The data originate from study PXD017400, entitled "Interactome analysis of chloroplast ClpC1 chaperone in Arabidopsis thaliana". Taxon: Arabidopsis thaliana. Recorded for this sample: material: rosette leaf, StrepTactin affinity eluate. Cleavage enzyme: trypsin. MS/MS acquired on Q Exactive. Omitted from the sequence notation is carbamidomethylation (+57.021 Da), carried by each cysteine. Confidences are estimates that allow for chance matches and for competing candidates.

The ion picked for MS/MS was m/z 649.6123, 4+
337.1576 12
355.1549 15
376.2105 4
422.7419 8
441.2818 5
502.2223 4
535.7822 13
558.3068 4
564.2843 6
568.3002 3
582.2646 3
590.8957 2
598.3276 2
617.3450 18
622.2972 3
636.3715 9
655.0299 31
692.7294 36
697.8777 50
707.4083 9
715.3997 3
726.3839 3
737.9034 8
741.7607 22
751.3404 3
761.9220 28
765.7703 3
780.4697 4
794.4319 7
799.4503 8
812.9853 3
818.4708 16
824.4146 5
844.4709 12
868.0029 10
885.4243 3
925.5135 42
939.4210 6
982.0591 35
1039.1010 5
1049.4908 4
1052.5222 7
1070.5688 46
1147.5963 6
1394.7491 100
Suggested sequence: EATAFLLDVLKPNLPEHAFLQTK
Conf.: 99%
Chemical formula: C121H191N29O34; Theoretical neutral mass: 2594.4108 Da; Error: +3.6 ppm; Backbone bonds with an ion: 12 of 22
Peak labels: 1394.75 [y12]; 697.88 [y12 2+]; 1070.57 [y9]; 925.51 [y16 2+]; 692.73 [y18 3+]; 982.06 [y17 2+]; 761.92 [y13 2+]; 741.76 [y19 3+]; 617.35 [y16 3+]; 818.47 [y14 2+]; 535.78 [y9 2+]; 844.47 [y7]; 868.00 [y15 2+]; 636.37 [y5]; 707.41 [y6]; 422.74 [y7 2+]